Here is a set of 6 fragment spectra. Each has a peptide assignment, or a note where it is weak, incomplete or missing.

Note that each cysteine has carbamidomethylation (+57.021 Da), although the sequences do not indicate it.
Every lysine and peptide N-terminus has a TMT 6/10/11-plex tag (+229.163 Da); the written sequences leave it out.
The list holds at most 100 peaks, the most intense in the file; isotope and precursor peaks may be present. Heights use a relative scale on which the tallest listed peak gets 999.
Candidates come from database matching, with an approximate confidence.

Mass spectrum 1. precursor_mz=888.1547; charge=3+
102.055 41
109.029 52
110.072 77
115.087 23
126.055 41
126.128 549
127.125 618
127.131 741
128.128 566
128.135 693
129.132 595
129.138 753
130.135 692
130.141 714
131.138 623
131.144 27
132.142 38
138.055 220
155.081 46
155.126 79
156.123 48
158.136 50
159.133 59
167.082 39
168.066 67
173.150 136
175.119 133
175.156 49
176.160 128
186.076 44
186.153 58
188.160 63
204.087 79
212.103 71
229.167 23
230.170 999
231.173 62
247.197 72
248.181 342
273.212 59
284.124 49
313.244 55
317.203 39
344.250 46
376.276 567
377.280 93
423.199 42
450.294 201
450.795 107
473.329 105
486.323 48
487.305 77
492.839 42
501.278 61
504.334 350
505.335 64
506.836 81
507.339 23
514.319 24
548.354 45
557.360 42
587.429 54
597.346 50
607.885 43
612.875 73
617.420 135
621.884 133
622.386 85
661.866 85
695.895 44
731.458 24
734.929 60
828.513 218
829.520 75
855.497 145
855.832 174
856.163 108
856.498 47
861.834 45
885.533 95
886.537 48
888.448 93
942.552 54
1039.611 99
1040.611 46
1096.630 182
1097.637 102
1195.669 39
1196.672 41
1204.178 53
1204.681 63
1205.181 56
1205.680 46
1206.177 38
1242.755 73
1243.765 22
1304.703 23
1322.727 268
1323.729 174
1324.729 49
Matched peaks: 376.276 -> y1, 504.334 -> y2, 617.420 -> y3, 731.458 -> y4, 828.513 -> y5, 885.533 -> y6, 942.552 -> y7, 1039.611 -> y8, 1096.630 -> y9, 1322.727 -> y11, 661.866 -> y11²⁺, 587.429 -> b1, 486.323 -> y2-H2O, 487.305 -> y2-NH3, 1304.703 -> y11-H2O, 450.294 -> b4-H3PO4²⁺, 506.836 -> b5-H3PO4²⁺, 557.360 -> b6-H3PO4²⁺, 597.346 -> b6-H2O²⁺, 1242.755 -> b7-H3PO4, 621.884 -> b7-H3PO4²⁺, 734.929 -> b9-H3PO4²⁺, 855.497 -> precursor-H3PO4³⁺, 155.081 -> GP internal, 212.103 -> PN internal, 284.124 -> PEG internal, 423.199 -> PGGPN internal, 102.055 -> Imm-E, 230.170 -> whole tag, 126.128 -> reporter, 127.125 -> reporter, 127.131 -> reporter, 128.128 -> reporter, 128.135 -> reporter, 129.132 -> reporter, 129.138 -> reporter, 130.135 -> reporter, 130.141 -> reporter, 131.138 -> reporter, 131.144 -> reporter, 132.142 -> reporter iso1, 231.173 -> whole tag iso1, 377.280 -> y1 iso1, 450.795 -> b4-H3PO4²⁺ iso1, 505.335 -> y2 iso1, 507.339 -> b5-H3PO4²⁺ iso1, 622.386 -> b7-H3PO4²⁺ iso1, 829.520 -> y5 iso1, 855.832 -> precursor-H3PO4³⁺ iso1, 856.163 -> precursor-H3PO4³⁺ iso2, 856.498 -> precursor-H3PO4³⁺ iso3, 886.537 -> y6 iso1, 1040.611 -> y8 iso1, 1097.637 -> y9 iso1, 1243.765 -> b7-H3PO4 iso1, 1323.729 -> y11 iso1, 1324.729 -> y11 iso2
Candidates: {"KRSS[Phospho]ITEPEGPGGPNIQK": "65%", "KRS[Phospho]SITEPEGPGGPNIQK": "35%"}
Positional isomers that this scan does not fully resolve.
Source protein: Apoptosis-stimulating of p53 protein 1 (PPP1R13B, Q96KQ4)

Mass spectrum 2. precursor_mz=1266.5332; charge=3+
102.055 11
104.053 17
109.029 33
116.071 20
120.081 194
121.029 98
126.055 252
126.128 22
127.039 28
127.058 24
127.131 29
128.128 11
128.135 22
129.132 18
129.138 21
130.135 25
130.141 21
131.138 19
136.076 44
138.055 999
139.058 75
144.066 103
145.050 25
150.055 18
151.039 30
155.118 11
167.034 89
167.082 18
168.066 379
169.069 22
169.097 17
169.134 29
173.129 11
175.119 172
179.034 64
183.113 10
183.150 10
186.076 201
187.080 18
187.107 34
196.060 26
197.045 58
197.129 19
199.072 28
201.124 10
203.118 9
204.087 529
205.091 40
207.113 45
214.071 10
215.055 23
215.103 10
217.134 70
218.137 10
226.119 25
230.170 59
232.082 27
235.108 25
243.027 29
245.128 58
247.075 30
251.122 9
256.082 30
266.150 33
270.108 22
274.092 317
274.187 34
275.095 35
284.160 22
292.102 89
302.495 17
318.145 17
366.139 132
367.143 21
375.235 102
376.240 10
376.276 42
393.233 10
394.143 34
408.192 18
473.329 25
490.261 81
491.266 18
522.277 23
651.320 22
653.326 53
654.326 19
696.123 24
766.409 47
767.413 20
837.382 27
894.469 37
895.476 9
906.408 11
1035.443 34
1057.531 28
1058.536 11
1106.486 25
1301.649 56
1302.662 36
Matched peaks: -
Candidates: none found

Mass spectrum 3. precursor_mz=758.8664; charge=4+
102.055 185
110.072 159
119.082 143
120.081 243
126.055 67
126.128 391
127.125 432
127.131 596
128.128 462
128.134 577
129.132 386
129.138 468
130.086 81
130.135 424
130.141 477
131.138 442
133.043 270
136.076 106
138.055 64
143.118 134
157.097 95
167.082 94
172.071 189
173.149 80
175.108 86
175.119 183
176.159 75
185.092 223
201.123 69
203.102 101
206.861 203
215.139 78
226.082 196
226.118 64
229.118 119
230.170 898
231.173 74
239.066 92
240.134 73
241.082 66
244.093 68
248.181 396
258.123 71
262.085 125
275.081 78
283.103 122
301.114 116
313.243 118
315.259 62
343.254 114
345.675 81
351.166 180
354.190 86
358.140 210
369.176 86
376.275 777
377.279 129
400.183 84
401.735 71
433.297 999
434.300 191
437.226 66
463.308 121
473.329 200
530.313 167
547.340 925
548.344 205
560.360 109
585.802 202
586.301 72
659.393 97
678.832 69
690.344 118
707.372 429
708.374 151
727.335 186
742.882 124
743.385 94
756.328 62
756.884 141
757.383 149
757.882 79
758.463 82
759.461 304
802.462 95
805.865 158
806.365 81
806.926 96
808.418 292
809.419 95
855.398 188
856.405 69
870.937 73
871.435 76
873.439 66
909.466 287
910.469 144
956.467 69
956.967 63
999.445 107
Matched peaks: -
Candidates: no reliable match

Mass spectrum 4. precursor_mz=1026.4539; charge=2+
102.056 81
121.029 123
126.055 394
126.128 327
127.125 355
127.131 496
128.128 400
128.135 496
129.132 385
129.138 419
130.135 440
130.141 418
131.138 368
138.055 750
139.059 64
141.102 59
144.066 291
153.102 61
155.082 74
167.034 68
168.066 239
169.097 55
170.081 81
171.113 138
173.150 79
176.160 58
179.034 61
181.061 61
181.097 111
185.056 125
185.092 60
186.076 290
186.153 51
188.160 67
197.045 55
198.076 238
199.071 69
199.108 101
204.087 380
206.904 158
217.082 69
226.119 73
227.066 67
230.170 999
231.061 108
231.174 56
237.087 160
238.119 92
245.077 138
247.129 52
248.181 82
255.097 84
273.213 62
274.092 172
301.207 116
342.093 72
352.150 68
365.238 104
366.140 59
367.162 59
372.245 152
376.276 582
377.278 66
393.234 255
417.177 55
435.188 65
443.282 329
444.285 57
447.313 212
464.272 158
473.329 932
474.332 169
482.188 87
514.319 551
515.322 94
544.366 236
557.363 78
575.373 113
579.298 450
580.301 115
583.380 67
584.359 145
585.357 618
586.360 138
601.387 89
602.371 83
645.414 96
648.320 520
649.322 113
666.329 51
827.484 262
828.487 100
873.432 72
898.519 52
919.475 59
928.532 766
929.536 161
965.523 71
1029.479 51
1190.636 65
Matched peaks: 376.276 -> y1, 473.329 -> y2, 601.387 -> y3, 827.484 -> y5, 393.234 -> b1, 464.272 -> b2, 579.298 -> b3, 583.380 -> y3-H2O, 584.359 -> y3-NH3, 648.320 -> b4-H3PO4, 873.432 -> b7-H3PO4, 365.238 -> a1, 226.119 -> PGA internal, 102.056 -> Imm-E, 230.170 -> whole tag, 126.128 -> reporter, 127.125 -> reporter, 127.131 -> reporter, 128.128 -> reporter, 128.135 -> reporter, 129.132 -> reporter, 129.138 -> reporter, 130.135 -> reporter, 130.141 -> reporter, 131.138 -> reporter, 231.174 -> whole tag iso1, 377.278 -> y1 iso1, 474.332 -> y2 iso1, 580.301 -> b3 iso1, 649.322 -> b4-H3PO4 iso1, 828.487 -> y5 iso1
Candidates: {"YADS[Phospho]PGASS[Phospho]PEQPK": "60%", "YADSPGAS[Phospho]S[Phospho]PEQPK": "15%", "YADS[Phospho]PGAS[Phospho]SPEQPK": "15%"}
Positional isomers that this scan does not fully resolve.
Source protein: ETS-related transcription factor Elf-1 (ELF1, P32519)

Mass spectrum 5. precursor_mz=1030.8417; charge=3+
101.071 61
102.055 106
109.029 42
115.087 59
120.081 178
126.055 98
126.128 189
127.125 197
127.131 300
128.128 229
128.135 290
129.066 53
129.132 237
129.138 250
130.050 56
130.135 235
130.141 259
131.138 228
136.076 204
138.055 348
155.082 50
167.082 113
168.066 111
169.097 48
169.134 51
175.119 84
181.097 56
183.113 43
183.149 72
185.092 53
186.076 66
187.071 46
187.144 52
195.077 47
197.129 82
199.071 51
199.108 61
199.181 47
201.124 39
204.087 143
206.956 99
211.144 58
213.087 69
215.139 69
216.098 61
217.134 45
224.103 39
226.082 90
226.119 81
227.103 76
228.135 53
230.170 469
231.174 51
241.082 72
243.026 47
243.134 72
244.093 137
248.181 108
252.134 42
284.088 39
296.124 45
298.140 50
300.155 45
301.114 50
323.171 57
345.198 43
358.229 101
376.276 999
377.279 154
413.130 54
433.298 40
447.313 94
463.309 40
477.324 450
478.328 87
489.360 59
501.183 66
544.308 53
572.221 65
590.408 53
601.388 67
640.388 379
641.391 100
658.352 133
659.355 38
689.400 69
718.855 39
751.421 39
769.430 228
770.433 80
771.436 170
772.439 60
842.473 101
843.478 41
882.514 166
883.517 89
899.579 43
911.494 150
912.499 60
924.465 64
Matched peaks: -
Candidates: unassigned

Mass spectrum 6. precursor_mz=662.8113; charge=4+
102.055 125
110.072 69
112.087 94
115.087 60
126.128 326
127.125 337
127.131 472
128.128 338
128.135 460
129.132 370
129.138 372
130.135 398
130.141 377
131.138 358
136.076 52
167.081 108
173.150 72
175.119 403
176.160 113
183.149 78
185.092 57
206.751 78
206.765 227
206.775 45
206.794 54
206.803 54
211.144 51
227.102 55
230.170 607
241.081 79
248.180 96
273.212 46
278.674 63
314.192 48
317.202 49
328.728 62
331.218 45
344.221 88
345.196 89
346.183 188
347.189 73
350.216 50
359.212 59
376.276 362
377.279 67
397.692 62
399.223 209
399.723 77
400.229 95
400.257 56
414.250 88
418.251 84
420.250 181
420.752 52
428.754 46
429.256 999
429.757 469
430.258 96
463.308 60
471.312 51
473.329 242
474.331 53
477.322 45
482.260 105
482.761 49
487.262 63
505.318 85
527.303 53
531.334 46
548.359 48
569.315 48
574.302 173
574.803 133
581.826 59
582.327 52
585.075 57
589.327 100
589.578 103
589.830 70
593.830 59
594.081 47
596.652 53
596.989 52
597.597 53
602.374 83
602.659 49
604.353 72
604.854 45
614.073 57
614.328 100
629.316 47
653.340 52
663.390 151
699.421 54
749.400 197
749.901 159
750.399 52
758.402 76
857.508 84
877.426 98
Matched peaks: -
Candidates: unassigned

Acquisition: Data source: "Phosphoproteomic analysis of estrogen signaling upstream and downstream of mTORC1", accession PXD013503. The sample analysed here came from Homo sapiens. The spectra were recorded on Q Exactive.